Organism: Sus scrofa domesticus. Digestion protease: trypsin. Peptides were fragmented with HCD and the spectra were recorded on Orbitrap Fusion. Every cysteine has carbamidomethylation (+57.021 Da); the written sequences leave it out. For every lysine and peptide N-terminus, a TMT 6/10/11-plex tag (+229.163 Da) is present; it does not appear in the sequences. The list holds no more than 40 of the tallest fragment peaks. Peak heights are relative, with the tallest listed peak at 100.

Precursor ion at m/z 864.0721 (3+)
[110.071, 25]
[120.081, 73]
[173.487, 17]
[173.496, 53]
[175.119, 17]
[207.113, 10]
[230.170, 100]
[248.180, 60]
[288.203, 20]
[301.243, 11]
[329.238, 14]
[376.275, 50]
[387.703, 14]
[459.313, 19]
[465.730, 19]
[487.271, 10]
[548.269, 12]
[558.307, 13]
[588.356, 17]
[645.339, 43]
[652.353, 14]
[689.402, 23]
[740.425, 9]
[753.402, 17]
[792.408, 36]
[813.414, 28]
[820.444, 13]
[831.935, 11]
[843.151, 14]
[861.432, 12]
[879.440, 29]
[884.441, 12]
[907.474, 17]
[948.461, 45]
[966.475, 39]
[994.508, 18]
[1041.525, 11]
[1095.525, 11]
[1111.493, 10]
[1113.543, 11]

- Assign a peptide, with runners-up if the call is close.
  #1 QEASFSSFSSSSASSMTEM[Oxidation]K	99%

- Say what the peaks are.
  imm. F 120.08, intact tag 230.17, y1 376.28, y2-CH4SO 459.31, b2 487.27, b3 558.31, y3-CH4SO 588.36, b4 645.34, y3 652.35, y4-CH4SO 689.40, y4 753.40, b5 792.41, y5-CH4SO 820.44, b6-H2O 861.43, b6 879.44, y5 884.44, y6-CH4SO 907.47, b7-H2O 948.46, b7 966.48, y7-CH4SO 994.51, b8-H2O 1095.53, b8 1113.54

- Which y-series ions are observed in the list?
  y1, y3, y4 and y5.

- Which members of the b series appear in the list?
  b2, b3, b4, b5, b6, b7 and b8.

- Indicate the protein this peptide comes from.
  Titin (A0A8D0P1X1), residues 26870 to 26889 (other genes whose proteins hold it: 19).